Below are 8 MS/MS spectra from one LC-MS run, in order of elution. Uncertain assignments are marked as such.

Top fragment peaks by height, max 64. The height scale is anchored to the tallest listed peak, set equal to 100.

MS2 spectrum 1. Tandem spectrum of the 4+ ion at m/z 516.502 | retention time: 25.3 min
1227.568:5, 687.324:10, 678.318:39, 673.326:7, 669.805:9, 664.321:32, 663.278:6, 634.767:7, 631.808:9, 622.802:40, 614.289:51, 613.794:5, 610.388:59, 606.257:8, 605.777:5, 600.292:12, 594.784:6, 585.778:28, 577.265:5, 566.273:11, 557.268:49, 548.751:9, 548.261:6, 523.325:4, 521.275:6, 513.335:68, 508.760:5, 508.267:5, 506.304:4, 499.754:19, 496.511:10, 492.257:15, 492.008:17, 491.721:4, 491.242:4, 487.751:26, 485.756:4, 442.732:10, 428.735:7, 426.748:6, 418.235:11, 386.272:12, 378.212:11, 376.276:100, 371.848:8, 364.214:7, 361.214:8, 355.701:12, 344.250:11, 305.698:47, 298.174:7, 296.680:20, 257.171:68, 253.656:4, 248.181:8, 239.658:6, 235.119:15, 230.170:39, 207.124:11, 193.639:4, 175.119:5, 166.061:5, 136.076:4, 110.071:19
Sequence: [+229.1629]-RHS[+79.9663]YENDGGQPHK[+229.1629]
How sure: 99%
Other candidates: none
Protein: Nuclear cap-binding protein subunit 1 (Ncbp1, Q3UYV9) | Taxon: Mus musculus | Observed mass: 2061.979 Da
What each peak is: y1 +K[+229.1629] = 376.276 | y2 +H = 513.335 | y2++ = 257.171 | y3 +P = 610.388 | y3++ = 305.698 | y6++ +GGQ = 426.748 | b1 +[+229.1629]-R = 386.272 | b1++ = 193.639 | b2 +H = 523.325 | b5++ +S[+79.9663]YE = 491.721 | b7++ +ND = 606.257 | b8++ +G = 634.767 | b9++ +G = 663.278 | y4-NH3++ = 361.214 | y6-NH3++ = 418.235 | b2-NH3 = 506.304 | b2-NH3++ = 253.656 | b3-H3PO4++ = 296.680 | b4-H3PO4++ = 378.212 | b5-H3PO4++ = 442.732 | b6-H3PO4++ = 499.754 | b7-H3PO4++ = 557.268 | b8-H3PO4++ = 585.778 | b9-H3PO4 = 1227.568 | b9-H3PO4++ = 614.289 | b10-H3PO4++ = 678.318 | p-H3PO4++++ = 492.008 | internal PH-CO = 207.124 | internal PH = 235.119 | H immonium = 110.071 | Y immonium = 136.076 | tag ion = 230.170 | p-H3PO4++++ 13C = 492.257

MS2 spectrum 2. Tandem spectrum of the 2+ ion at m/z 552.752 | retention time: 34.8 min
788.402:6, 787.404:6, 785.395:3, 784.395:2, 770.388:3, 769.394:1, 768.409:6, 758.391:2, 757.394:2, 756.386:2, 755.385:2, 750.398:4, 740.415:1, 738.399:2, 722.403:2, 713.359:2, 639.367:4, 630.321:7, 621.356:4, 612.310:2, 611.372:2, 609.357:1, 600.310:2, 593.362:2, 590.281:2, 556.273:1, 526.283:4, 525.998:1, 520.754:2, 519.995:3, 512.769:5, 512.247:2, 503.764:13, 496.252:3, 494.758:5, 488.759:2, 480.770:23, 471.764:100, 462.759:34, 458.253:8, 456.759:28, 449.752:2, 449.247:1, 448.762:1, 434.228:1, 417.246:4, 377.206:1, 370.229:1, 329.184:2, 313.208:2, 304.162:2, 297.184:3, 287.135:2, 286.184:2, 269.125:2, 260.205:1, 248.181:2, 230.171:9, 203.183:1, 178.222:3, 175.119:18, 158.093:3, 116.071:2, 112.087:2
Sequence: [+229.1629]-M[+15.9949]GS[+79.9663]SIER
How sure: 80%
Other candidates: [+229.1629]-M[+15.9949]GS[+79.9663]SLER (5%); [+229.1629]-M[+15.9949]GSS[+79.9663]LER (5%)
Observed mass: 1103.489 Da
What each peak is, assuming the first: y1 +R = 175.119 | y2 +E = 304.162 | y3 +I = 417.246 | b1 +[+229.1629]-M[+15.9949] = 377.206 | b2 +G = 434.228 | y1-NH3 = 158.093 | y2-NH3 = 287.135 | y6-H3PO4 = 630.321 | b2-CH4SO = 370.229 | b4-H3PO4 = 590.281 | p-H3PO4++ = 503.764 | p-CH4SO++ = 520.754 | R-NH3 immonium = 112.087 | tag ion = 230.171

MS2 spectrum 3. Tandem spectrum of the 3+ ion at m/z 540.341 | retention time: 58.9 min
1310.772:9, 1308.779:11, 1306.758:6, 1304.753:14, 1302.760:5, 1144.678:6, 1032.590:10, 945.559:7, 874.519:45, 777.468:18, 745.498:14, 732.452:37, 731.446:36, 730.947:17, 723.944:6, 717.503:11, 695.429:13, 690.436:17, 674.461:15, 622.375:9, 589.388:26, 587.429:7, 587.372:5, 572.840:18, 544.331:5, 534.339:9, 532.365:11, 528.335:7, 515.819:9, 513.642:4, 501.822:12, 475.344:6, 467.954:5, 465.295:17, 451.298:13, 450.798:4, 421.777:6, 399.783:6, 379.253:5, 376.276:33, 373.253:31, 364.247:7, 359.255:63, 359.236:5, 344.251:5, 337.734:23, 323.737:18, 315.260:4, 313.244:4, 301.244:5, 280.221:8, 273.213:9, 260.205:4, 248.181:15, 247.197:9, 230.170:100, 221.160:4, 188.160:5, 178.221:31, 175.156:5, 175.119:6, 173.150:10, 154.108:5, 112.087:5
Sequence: [+229.1629]-K[+229.1629]SAPSTGGVK[+229.1629]
How sure: 99%
Other candidates: none
Observed mass: 1618.001 Da
What each peak is: y1 +K[+229.1629] = 376.276 | y2 +V = 475.344 | y3 +G = 532.365 | y4 +G = 589.388 | y5 +T = 690.436 | y6 +S = 777.468 | y7 +P = 874.519 | y8 +A = 945.559 | y9 +S = 1032.590 | b1 +[+229.1629]-K[+229.1629] = 587.429 | b2 +S = 674.461 | b2++ = 337.734 | b3 +A = 745.498 | b3++ = 373.253 | b4++ +P = 421.777 | b5++ +S = 465.295 | b6++ +T = 515.819 | b7++ +G = 544.331 | b8 +G = 1144.678 | b8++ = 572.840 | b9++ +V = 622.375 | b3-H2O++ = 364.247 | a3 = 717.503 | p-H2O+++ = 534.339 | tag ion = 230.170

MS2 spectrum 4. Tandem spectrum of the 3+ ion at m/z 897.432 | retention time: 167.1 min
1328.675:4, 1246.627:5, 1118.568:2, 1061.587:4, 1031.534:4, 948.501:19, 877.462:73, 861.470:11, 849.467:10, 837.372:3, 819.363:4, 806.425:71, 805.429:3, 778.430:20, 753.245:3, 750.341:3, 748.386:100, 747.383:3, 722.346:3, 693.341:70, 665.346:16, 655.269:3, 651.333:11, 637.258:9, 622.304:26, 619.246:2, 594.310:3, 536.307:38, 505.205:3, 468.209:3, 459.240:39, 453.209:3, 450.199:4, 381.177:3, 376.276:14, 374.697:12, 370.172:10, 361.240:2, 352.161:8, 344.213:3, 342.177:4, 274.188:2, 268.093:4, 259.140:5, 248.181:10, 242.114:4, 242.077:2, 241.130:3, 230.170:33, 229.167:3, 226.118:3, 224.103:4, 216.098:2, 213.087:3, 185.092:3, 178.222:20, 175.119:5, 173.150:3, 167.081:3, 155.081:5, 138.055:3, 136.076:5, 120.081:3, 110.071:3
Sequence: [+229.1629]-GGDYALAPGSQTS[+79.9663]DLSLPDC[+57.0215]K[+229.1629]
How sure: 55%
Other candidates: [+229.1629]-GGDYALAPGSQT[+79.9663]SDLSLPDC[+57.0215]K[+229.1629] (40%)
Observed mass: 2689.274 Da
What each peak is, assuming the first: y1 +K[+229.1629] = 376.276 | y2 +C[+57.0215] = 536.307 | y3 +D = 651.333 | y4 +P = 748.386 | y4++ = 374.697 | y5 +L = 861.470 | y6 +S = 948.501 | y7 +L = 1061.587 | b2 +[+229.1629]-GG = 344.213 | b3 +D = 459.240 | b4 +Y = 622.304 | b5 +A = 693.341 | b6 +L = 806.425 | b7 +A = 877.462 | b9 +PG = 1031.534 | b10 +S = 1118.568 | b11 +Q = 1246.627 | a4 = 594.310 | a5 = 665.346 | a6 = 778.430 | a7 = 849.467 | internal PG = 155.081 | internal PD-CO = 185.092 | internal PD = 213.087 | internal SQ = 216.098 | internal PGS-H2O = 224.103 | internal APG = 226.118 | internal PGS = 242.114 | internal PGSQ = 370.172 | Y immonium = 136.076 | tag ion = 230.170

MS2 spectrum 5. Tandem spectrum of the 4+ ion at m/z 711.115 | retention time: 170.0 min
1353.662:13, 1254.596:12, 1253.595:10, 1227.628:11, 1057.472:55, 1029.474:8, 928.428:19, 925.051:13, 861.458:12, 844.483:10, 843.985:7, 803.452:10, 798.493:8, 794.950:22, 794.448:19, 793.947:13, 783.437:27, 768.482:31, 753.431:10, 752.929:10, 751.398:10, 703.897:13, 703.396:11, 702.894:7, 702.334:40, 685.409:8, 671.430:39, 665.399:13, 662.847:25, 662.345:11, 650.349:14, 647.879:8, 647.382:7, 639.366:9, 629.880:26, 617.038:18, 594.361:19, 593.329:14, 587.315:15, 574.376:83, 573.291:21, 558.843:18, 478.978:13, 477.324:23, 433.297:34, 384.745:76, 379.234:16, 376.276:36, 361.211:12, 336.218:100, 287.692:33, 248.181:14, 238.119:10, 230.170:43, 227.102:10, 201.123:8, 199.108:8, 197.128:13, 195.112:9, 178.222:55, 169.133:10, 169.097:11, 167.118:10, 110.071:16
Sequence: [+229.1629]-MPDEPEEPVVTVSS[+79.9663]PAVPPPTK[+229.1629]
How sure: 65%
Other candidates: [+229.1629]-MPDEPEEPVVTVS[+79.9663]SPAVPPPTK[+229.1629] (20%); [+229.1629]-MPDEPEEPVVT[+79.9663]VSSPAVPPPTK[+229.1629] (15%)
Protein: Bromodomain-containing protein 4 (Brd4, Q9ESU6) | Taxon: Mus musculus | Observed mass: 2840.431 Da
What each peak is, assuming the first: y1 +K[+229.1629] = 376.276 | y2 +T = 477.324 | y3 +P = 574.376 | y3++ = 287.692 | y4 +P = 671.430 | y4++ = 336.218 | y5 +P = 768.482 | y5++ = 384.745 | b1 +[+229.1629]-M = 361.211 | b3 +PD = 573.291 | b4 +E = 702.334 | b6 +PE = 928.428 | b7 +E = 1057.472 | b9 +PV = 1253.595 | a7 = 1029.474 | internal PP-CO = 167.118 | internal PA = 169.097 | internal PV-CO = 169.133 | internal PP = 195.112 | internal PV = 197.128 | internal PT = 199.108 | internal VT = 201.123 | internal EP = 227.102 | tag ion = 230.170 | b9 13C = 1254.596

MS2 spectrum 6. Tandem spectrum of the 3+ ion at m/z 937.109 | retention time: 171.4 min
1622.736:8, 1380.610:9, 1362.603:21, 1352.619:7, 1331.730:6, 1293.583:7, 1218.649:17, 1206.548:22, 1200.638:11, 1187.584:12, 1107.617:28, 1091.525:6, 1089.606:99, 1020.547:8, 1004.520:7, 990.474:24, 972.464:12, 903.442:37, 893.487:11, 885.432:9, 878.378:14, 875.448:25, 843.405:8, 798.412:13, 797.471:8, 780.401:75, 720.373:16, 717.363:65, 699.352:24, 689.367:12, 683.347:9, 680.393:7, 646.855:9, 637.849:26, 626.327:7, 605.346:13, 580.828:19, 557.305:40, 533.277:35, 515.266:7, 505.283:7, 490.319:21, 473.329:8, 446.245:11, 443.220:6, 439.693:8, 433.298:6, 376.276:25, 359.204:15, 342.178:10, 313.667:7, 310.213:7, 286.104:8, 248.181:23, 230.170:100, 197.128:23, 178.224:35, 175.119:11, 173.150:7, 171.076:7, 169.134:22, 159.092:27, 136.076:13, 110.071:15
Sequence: [+229.1629]-ESSPSWSTDSSLEPVLPGS[+79.9663]PTPSR
How sure: 99%
Other candidates: none
Protein: LIM domain-containing protein 1 (Limd1, Q9QXD8) | Taxon: Mus musculus | Observed mass: 2808.305 Da
What each peak is: y1 +R = 175.119 | y3 +PS = 359.204 | y5 +PT = 557.305 | y8 +PGS[+79.9663] = 878.378 | y8++ = 439.693 | y11 +PVL = 1187.584 | b2 +[+229.1629]-ES = 446.245 | b3 +S = 533.277 | b5 +PS = 717.363 | b6 +W = 903.442 | b7 +S = 990.474 | b8 +T = 1091.525 | b9 +D = 1206.548 | b10 +S = 1293.583 | b11 +S = 1380.610 | b13 +LE = 1622.736 | y3-NH3 = 342.178 | y6-H3PO4 = 626.327 | y6-H3PO4++ = 313.667 | y7-H3PO4 = 683.347 | y8-H3PO4 = 780.401 | y9-H3PO4 = 893.487 | y11-H3PO4 = 1089.606 | y12-H3PO4 = 1218.649 | y13-H3PO4 = 1331.730 | b3-H2O = 515.266 | b5-H2O = 699.352 | b6-H2O = 885.432 | b7-H2O = 972.464 | b11-H2O = 1362.603 | a3 = 505.283 | a5 = 689.367 | a6 = 875.448 | a11 = 1352.619 | internal PV-CO = 169.134 | internal PV = 197.128 | internal PVL = 310.213 | W immonium = 159.092 | tag ion = 230.170

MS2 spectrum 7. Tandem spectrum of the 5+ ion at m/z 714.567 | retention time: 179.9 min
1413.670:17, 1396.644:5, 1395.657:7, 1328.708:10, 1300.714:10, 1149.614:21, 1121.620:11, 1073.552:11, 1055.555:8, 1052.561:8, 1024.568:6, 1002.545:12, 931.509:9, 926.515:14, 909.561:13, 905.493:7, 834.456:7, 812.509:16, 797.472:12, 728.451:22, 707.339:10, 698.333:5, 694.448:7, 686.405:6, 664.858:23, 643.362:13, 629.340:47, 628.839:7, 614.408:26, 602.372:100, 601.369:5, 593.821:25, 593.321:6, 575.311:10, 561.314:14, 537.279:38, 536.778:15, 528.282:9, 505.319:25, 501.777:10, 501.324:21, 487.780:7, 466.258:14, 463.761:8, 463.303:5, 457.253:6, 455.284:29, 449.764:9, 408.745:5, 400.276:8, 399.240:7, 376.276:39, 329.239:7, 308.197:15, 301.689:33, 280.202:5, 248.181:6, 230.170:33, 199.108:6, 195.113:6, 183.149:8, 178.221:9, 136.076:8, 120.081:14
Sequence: [+229.1629]-VATLNS[+79.9663]EEENDPPTYK[+229.1629]DAFPPLPEK[+229.1629]
How sure: 99%
Other candidates: none
Protein: Vigilin (Hdlbp, Q8VDJ3) | Taxon: Mus musculus | Observed mass: 3567.799 Da
What each peak is: y1 +K[+229.1629] = 376.276 | y2 +E = 505.319 | y3 +P = 602.372 | y3++ = 301.689 | y5 +PL = 812.509 | y6 +P = 909.561 | y6++ = 455.284 | b1 +[+229.1629]-V = 329.239 | b2 +A = 400.276 | b3 +T = 501.324 | b4 +L = 614.408 | b5 +N = 728.451 | b6-H3PO4 = 797.472 | b7-H3PO4 = 926.515 | b8-H3PO4 = 1055.555 | b11-H3PO4 = 1413.670 | internal PP = 195.113 | internal PT = 199.108 | internal PPL = 308.197 | internal PTYK[+229.1629]D = 834.456 | internal PTYK[+229.1629]DA = 905.493 | internal PPTYK[+229.1629]D = 931.509 | F immonium = 120.081 | Y immonium = 136.076 | tag ion = 230.170

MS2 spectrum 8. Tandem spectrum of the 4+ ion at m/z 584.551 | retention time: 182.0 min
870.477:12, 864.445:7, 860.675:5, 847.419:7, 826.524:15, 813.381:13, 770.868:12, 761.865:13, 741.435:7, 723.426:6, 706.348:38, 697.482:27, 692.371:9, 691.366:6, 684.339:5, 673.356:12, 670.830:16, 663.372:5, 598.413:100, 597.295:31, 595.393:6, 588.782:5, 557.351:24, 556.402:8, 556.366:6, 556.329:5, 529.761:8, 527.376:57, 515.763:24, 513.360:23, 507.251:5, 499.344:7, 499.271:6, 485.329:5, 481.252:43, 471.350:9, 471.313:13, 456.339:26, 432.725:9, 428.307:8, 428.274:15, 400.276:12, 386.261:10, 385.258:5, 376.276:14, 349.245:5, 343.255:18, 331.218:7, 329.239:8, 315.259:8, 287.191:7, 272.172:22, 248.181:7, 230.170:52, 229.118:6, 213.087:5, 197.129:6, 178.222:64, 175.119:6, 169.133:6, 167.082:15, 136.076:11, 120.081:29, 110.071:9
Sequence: [+229.1629]-LLAAVEAFYS[+79.9663]PPSHDRPR
How sure: 99%
Other candidates: none
Protein: Calcium homeostasis endoplasmic reticulum protein (Cherp, Q8CGZ0) | Taxon: Mus musculus | Observed mass: 2334.175 Da
What each peak is: y1 +R = 175.119 | y2 +P = 272.172 | y3 +R = 428.274 | y7 = 864.445 | y7++ = 432.725 | y8++ +P = 481.252 | b1 +[+229.1629]-L = 343.255 | b2 +L = 456.339 | b3 +A = 527.376 | b4 +A = 598.413 | b5 +V = 697.482 | b6 +E = 826.524 | y7-NH3 = 847.419 | y9-H3PO4++ = 515.763 | y10-H3PO4++ = 597.295 | y11-H3PO4++ = 670.830 | y12-H3PO4++ = 706.348 | y13-H3PO4++ = 770.868 | a1 = 315.259 | internal VE = 229.118 | H immonium = 110.071 | F immonium = 120.081 | Y immonium = 136.076 | tag ion = 230.170

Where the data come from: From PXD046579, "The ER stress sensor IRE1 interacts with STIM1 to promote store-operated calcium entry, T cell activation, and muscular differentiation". The biological material was derived from Mus musculus. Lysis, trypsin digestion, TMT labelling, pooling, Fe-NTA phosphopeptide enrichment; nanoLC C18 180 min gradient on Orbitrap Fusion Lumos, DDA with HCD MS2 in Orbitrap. The sample: strain: mouse embryonic fibroblasts; material: cells; medium: 25 mM glucose medium; extract: Fe-NTA phosphopeptide enrichment; mixed genotypes: IRE1 knockout and IRE1 knockout with IRE1-HA re-expression. Protease used: trypsin. The instrument in this experiment was Orbitrap Fusion Lumos; ions were fragmented by HCD.